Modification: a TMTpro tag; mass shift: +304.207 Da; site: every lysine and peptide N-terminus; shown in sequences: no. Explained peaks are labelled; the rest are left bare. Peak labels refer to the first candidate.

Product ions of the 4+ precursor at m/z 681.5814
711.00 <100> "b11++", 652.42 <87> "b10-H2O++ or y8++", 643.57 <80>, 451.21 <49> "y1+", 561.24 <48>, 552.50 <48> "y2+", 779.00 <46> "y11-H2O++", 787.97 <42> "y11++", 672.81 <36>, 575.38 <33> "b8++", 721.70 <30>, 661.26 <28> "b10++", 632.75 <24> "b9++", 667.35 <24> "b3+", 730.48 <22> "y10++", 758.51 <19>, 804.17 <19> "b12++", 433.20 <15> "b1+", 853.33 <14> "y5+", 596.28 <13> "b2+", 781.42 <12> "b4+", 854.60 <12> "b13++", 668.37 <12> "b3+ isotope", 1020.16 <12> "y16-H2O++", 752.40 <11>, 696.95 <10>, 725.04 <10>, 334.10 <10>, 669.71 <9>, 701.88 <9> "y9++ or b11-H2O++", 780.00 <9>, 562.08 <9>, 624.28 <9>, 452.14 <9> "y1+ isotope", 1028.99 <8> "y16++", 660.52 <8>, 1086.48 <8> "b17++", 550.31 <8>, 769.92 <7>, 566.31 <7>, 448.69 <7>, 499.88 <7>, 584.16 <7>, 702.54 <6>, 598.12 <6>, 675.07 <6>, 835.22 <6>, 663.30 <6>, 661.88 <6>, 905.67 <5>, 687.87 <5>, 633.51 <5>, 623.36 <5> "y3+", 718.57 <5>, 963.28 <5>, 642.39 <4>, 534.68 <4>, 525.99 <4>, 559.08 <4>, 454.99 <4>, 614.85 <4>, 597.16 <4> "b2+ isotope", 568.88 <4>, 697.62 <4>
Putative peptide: QYANDN(-17.03)GVDGVWTYDDATK (0.65); QYAN(-17.03)DNGVDGVWTYDDATK (0.05)

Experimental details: organism=Mus musculus. Digestion was done with trypsin. The instrument was Orbitrap Fusion Lumos, and the fragmentation method was CID. Fragment m/z values are accurate only to about 0.5.